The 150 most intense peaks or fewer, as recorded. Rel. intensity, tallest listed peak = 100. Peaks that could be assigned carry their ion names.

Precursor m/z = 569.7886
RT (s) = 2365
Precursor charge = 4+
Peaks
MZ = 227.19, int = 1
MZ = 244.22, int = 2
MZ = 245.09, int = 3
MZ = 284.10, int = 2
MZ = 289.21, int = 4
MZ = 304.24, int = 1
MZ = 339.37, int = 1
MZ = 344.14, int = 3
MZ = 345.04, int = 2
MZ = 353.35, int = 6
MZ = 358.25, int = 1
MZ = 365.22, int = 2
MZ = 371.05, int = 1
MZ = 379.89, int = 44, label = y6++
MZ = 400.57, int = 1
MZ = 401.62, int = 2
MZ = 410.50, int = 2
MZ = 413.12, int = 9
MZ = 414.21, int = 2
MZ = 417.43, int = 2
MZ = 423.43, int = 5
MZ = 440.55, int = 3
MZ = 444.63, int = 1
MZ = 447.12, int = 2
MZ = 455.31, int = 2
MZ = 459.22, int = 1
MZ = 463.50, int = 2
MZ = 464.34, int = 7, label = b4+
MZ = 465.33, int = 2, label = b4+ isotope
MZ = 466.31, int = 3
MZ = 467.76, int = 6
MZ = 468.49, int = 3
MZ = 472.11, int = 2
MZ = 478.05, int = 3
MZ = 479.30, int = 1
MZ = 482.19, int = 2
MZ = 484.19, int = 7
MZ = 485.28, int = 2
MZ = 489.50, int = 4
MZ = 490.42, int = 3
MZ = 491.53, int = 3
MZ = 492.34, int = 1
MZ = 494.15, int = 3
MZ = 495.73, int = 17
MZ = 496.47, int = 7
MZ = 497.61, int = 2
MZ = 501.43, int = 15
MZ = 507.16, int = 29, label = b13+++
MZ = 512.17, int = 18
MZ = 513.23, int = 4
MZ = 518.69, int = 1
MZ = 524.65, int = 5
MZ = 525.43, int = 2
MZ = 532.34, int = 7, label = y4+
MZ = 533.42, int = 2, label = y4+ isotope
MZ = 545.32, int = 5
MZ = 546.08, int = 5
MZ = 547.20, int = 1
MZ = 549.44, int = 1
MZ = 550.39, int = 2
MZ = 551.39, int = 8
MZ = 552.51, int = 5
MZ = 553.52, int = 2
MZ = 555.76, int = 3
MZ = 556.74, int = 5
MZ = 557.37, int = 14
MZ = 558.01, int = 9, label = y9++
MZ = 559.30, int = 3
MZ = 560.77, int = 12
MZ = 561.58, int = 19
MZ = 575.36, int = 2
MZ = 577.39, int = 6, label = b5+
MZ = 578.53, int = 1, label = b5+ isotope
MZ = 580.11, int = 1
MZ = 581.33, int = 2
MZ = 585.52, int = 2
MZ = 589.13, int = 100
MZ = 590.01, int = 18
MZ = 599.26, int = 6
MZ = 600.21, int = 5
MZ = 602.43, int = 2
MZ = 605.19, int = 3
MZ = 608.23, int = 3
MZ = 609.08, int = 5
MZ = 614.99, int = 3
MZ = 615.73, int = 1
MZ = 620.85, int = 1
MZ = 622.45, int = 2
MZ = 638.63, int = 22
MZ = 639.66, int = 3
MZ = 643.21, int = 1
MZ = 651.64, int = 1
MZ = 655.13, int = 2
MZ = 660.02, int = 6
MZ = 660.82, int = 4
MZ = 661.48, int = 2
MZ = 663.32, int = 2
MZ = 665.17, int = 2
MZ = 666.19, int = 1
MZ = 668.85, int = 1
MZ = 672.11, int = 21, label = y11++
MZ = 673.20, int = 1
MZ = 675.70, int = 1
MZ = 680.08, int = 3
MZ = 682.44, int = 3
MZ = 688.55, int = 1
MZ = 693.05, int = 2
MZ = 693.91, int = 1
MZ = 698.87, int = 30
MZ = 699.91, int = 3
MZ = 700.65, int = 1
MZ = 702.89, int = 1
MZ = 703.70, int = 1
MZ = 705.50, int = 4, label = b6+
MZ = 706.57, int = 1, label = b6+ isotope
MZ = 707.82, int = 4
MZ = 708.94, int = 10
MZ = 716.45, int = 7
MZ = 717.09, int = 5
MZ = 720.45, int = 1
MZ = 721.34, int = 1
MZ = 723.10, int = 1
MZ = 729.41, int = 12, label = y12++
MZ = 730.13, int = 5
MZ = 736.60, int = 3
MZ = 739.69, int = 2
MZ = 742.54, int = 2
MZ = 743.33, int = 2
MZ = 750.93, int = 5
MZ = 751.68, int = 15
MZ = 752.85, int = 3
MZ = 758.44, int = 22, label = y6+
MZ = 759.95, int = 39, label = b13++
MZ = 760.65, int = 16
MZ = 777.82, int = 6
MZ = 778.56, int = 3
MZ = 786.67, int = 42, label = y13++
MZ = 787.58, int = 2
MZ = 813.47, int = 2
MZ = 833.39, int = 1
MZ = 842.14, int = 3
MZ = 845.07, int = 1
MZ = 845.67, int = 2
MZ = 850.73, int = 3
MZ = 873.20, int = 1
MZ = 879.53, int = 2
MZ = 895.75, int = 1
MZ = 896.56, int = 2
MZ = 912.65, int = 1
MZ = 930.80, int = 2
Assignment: NHIVIQNDNNRLSPEDIER
Assignment confidence: 0.99
PTMs: none
Formula: C94H154N32O34
Calculated mass: 2275.1305 Da
Share of listed intensity explained: 28%
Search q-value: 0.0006
Precursor neutral mass: 2275.125 Da

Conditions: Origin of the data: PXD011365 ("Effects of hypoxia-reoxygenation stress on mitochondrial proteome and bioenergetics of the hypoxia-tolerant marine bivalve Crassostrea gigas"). Source organism: Magallana gigas. Experimental condition: material: gill mitochondria. Peptides were produced with trypsin as the protease. Method used for fragmentation: CID. MS2 resolution: low (0.5 m/z tolerance).